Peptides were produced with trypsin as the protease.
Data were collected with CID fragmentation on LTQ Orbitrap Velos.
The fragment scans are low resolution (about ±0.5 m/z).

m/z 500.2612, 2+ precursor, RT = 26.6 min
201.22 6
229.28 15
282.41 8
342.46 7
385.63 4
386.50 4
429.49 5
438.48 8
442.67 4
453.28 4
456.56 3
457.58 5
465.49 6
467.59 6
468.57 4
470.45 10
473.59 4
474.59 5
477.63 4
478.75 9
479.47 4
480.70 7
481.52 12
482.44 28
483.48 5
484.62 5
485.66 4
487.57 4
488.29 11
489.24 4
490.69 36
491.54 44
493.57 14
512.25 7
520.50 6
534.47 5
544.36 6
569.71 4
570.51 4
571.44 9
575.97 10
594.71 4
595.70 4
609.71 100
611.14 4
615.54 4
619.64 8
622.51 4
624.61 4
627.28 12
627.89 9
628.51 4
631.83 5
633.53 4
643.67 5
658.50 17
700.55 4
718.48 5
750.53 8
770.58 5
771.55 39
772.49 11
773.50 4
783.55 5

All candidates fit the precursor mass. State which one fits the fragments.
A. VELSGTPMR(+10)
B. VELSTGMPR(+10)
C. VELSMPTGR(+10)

Candidate B. Matches (b and y ions) = 7 for A, 10 for B and 7 for C.

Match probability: 98%
Ions assigned: 491.54 is prec-H2O^2, 771.55 is y7, 658.50 is y6, 229.28 is b2, 772.49 is y7 iso1, 470.45 is y4, 571.44 is y5, 282.41 is y2, 342.46 is b3, 201.22 is a2, 429.49 is b4, 718.48 is b7, 700.55 is b7-H2O